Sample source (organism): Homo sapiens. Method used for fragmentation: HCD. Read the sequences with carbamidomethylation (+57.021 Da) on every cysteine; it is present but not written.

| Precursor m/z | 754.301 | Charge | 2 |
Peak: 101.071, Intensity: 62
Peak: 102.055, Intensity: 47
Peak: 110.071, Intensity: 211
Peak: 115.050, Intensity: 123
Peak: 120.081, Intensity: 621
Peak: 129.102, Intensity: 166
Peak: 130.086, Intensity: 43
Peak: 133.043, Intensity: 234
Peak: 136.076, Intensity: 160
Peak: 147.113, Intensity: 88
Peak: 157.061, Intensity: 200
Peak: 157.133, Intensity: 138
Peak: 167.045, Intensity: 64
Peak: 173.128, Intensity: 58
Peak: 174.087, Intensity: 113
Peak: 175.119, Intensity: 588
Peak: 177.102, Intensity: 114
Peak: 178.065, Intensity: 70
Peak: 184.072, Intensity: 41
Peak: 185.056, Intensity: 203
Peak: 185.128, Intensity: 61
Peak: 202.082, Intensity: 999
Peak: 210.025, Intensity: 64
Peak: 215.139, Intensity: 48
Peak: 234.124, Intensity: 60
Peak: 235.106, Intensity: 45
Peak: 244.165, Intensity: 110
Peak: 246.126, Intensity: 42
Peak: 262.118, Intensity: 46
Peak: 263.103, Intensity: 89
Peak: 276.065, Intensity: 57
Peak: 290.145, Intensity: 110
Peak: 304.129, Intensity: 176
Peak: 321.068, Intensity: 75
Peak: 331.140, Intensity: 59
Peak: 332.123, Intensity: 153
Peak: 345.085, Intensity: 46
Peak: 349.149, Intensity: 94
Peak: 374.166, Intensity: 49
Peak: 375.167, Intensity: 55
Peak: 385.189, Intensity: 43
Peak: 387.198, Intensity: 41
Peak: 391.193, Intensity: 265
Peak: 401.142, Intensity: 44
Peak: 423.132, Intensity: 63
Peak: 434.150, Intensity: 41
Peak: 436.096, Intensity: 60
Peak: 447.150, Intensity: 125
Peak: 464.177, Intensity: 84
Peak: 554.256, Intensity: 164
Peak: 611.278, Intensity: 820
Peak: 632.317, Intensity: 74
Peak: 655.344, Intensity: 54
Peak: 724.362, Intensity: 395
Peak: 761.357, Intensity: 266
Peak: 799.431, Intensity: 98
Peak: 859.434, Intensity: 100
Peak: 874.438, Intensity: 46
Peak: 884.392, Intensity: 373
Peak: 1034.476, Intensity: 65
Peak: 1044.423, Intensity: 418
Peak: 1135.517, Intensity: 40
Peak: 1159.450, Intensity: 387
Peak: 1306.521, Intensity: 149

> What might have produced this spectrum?
SNFDCCLGYTDR
Confidence: 0.99

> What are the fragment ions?
120.081 is immonium F; 133.043 is immonium C(cam); 136.076 is immonium Y; 174.087 is a2; 175.119 is y1; 184.072 is b2-H2O; 185.056 is b2-NH3; 202.082 is b2; 234.124 is int. NF-CO; 235.106 is int. FD-CO; 262.118 is int. NF; 263.103 is int. FD; 276.065 is int. DC; 290.145 is y2; 321.068 is int. CC; 331.140 is b3-H2O; 332.123 is b3-NH3; 349.149 is b3; 374.166 is y3-NH3; 391.193 is y3; 423.132 is int. FDC; 434.150 is int. CCL; 436.096 is int. DCC; 447.150 is b4-NH3; 464.177 is b4; 554.256 is y4; 611.278 is y5; 724.362 is y6; 884.392 is y7; 1044.423 is y8; 1159.450 is y9; 1306.521 is y10

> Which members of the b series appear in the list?
b2, b3 and b4.